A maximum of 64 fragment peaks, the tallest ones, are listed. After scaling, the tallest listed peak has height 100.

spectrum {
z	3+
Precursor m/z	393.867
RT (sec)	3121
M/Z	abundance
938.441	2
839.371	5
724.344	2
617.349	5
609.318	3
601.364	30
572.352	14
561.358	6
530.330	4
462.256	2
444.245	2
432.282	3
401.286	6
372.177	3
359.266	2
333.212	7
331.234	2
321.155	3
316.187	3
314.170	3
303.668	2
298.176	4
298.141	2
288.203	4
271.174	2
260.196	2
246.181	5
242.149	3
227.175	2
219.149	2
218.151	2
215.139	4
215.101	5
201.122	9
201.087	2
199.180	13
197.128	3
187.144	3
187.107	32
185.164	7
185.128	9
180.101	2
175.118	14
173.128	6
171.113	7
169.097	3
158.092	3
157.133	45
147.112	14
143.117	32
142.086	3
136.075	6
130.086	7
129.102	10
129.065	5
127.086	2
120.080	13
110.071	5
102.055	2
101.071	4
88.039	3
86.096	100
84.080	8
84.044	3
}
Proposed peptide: AGLVDDFEK[Carboxymethyl]K
Confidence: 75%
Alternative assignments: other (25%)
Measured neutral mass: 1178.579 Da
Peak labels: {"imm(E-18)": 84.044, "imm(K-17)": 84.080, "imm(L/I)": 86.096, "imm(D)": 88.039, "a2": 101.071, "imm(E)": 102.055, "imm(F)": 120.080, "b2": 129.065, "y1-18": 129.102, "y1-17": 130.086, "y1": 147.112, "b3": 242.149, "y2-17": 316.187, "y2": 333.212, "y3-18": 444.245, "y3": 462.256, "y4": 609.318, "y5": 724.344, "y6": 839.371, "y7": 938.441}

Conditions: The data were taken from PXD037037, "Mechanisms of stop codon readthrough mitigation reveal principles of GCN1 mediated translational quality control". Organisms in this study: Caenorhabditis elegans and Homo sapiens. The protease here was trypsin. The mass spectrometer used was Q Exactive HF, with HCD as the fragmentation method.